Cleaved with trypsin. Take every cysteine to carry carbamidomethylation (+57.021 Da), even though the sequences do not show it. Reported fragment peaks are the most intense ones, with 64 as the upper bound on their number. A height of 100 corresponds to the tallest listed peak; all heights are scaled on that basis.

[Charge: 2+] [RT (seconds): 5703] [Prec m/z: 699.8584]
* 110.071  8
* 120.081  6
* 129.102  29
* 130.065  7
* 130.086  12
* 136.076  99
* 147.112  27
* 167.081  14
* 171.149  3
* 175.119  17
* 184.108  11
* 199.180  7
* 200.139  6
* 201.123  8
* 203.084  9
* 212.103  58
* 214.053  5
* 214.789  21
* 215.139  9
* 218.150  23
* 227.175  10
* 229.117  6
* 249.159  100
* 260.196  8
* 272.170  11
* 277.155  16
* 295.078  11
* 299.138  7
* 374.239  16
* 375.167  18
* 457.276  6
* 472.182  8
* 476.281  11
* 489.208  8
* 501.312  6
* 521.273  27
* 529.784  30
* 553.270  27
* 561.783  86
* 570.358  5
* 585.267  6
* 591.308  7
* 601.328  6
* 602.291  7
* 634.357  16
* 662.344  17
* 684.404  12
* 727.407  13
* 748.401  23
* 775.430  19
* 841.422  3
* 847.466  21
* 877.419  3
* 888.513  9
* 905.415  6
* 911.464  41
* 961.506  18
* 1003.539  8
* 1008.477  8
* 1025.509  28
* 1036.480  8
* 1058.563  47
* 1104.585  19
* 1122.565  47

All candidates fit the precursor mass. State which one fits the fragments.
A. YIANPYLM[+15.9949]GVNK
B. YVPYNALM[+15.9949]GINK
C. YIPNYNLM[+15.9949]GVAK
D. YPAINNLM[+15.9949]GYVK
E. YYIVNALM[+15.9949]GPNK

C
Matching the b and y ions to the spectrum gives 4 for A, 2 for B, 11 for C, 1 for D and 1 for E.

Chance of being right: 0.99
Fragment assignments: y1 +K = 147.112, y2 +A = 218.150, y4 +GV = 374.239, y5 +M[+15.9949] = 521.273, y6 +L = 634.357, y7 +N = 748.401, y8 +Y = 911.464, y9 +N = 1025.509, y10 +P = 1122.565, y10^2 = 561.783, b2 +YI = 277.155, y1-18 = 129.102, y1-17 = 130.086, y2-18 = 200.139, y2-17 = 201.123, y5-64 = 457.276, y6-64 = 570.358, y7-64 = 684.404, y8-64 = 847.466, y9-64 = 961.506, y9-17 = 1008.477, y10-64 = 1058.563, y10-64^2 = 529.784, y10-17^2 = 553.270, a2 = 249.159, int(PN-28) = 184.108, int(PN) = 212.103, int(PNY) = 375.167, int(PNYN) = 489.208, int(PNYNL) = 602.291, imm Y = 136.076
Further peaks fit a co-eluting peptide: M[+15.9949]M[+15.9949]TDIIADSLTR (2+, m/z 699.83): y1 = 175.119, b2 = 295.078, y4 = 476.281, y5 = 591.308, y6 = 662.344, y7 = 775.430, y8 = 888.513, y9 = 1003.539, y10 = 1104.585